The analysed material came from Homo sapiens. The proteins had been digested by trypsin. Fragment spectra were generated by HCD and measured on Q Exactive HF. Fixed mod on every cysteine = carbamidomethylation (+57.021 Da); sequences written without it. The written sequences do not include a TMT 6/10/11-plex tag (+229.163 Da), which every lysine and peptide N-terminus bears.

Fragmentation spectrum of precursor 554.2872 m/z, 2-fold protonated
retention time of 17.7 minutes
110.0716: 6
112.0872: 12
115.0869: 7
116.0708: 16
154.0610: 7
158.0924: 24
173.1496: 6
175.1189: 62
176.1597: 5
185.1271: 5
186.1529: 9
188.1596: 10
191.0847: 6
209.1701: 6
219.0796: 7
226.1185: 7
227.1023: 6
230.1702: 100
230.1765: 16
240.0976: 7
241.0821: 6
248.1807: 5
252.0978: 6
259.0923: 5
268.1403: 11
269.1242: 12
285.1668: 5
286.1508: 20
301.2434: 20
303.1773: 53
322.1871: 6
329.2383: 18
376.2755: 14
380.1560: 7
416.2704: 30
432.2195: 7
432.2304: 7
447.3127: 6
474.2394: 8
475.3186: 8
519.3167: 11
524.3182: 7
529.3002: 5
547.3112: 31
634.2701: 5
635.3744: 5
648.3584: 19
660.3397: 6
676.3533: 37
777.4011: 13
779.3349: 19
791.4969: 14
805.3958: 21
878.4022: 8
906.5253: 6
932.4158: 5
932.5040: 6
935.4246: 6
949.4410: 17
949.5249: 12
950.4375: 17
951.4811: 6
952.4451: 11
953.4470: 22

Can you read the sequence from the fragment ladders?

Precursor (2+) at m/z 554.2872: neutral mass 1106.560 Da.

y fragments, read from the C-terminus, starting with one water and one proton (19.018):
y1 175.1189: +156.1011 = R
y2 303.1773: +128.0584 = Q
y3 432.2195: +129.0422 = E
y ion 779.3349: +347.1154 = a stretch of undetermined residues
The whole peptide (MH+) lies 328.23 above the last y ion, matching V with the terminal +229.16

b ladder as read from the N-terminus, with a proton (1.007) as the base:
b1 329.2383: +328.2310 = V with the terminal +229.16
b2 416.2704: +87.0321 = S
b3 547.3112: +131.0408 = M
b4 676.3533: +129.0421 = E
b5 805.3958: +129.0425 = E
Last b ion to MH+ minus water: 284.16 = maybe Q + R; order not shown

Record: peptide VSMEEQR, matched; mass 1106.559 Da, calculated.

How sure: confident
Assignments: 112.0872 [imm R-17]; 158.0924 [y1-17]; 175.1189 [y1]; 191.0847 [internal SM-28]; 219.0796 [internal SM]; 230.1702 [tag ion]; 241.0821 [internal EE-18]; 259.0923 [internal EE]; 285.1668 [y2-18]; 286.1508 [y2-17]; 301.2434 [a1]; 303.1773 [y2]; 329.2383 [b1]; 416.2704 [b2]; 432.2195 [y3]; 519.3167 [a3]; 529.3002 [b3-18]; 547.3112 [b3]; 648.3584 [a4]; 676.3533 [b4]; 777.4011 [a5]; 779.3349 [y6]; 805.3958 [b5]